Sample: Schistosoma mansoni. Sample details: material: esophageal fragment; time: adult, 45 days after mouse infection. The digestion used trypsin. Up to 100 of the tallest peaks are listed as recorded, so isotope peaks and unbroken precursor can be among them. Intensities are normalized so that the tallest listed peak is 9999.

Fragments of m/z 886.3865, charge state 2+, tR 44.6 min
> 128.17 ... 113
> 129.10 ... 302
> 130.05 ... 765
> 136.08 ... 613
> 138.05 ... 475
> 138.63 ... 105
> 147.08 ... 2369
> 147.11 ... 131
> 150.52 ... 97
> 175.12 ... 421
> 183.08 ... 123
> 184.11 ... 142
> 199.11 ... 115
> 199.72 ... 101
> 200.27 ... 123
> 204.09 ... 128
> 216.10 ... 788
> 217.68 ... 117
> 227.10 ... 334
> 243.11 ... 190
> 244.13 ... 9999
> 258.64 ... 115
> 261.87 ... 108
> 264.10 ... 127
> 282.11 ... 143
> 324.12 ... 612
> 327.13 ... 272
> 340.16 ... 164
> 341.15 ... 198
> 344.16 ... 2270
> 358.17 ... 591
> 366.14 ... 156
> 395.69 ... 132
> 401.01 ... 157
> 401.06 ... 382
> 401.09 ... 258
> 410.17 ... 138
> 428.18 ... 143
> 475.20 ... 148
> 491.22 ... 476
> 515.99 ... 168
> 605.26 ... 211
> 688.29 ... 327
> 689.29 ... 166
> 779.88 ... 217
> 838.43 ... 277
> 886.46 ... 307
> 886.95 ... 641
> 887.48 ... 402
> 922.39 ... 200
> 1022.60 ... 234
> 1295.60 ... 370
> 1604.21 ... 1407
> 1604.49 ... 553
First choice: TNQMPTYENTAYNPQ (highly likely)
Molecular formula: C75H110N20O28S
Error: +3.7 ppm
Cleavages seen: 6 of 14
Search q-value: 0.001
Source protein: Putative marvel-containing potential lipid raft-associated protein (G4VK94)
Organism: Schistosoma mansoni
Neutral mass: 1770.758 Da
Stretches of unproven order: T1-N2, P5-Y12
Peak assignments: 147.08 (y1) | 244.13 (y2) | 358.17 (y3) | 216.10 (b2) | 344.16 (b3) | 475.20 (b4) | 130.05 (y1-17) | 227.10 (y2-17) | 340.16 (y3-18) | 341.15 (y3-17) | 327.13 (b3-17) | 199.11 (int. PT) | 243.11 (int. NQ) | 491.22 (int. PTYE) | 605.26 (int. PTYEN) | 136.08 (immonium Y)